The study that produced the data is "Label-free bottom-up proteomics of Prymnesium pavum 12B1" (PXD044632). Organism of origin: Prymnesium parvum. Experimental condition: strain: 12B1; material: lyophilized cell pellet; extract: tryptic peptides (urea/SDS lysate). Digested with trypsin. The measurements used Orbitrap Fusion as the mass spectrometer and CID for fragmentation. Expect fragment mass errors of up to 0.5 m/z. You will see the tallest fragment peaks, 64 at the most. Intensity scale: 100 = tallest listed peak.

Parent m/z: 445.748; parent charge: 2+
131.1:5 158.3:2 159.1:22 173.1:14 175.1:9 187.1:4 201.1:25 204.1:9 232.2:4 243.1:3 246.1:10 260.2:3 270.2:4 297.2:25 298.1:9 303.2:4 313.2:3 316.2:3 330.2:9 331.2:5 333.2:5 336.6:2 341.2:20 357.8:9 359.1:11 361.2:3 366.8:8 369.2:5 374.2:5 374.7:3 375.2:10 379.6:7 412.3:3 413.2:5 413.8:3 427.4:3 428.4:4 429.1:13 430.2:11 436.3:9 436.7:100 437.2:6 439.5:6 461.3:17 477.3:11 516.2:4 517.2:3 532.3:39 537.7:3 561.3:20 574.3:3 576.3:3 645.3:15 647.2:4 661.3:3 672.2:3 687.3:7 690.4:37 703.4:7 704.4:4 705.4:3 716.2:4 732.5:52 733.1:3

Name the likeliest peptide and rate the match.
1. SASIASAVGK	confident, 99%

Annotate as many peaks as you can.
436.7 -> parent-H2O^2, 732.5 -> y8, 532.3 -> y6, 159.1 -> b2, 341.2 -> b4-H2O, 461.3 -> y5, 645.3 -> y7, 359.1 -> b4, 246.1 -> b3, 204.1 -> y2, 687.3 -> b8, 374.2 -> y4, 131.1 -> a2, 187.1 -> y2-NH3, 303.2 -> y3

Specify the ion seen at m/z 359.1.
The peak at m/z 359.1 is the ion b4, which here means the first 4 residues (SASI), charge 1+.

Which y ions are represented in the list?
y2, y3, y4, y5, y6, y7 and y8.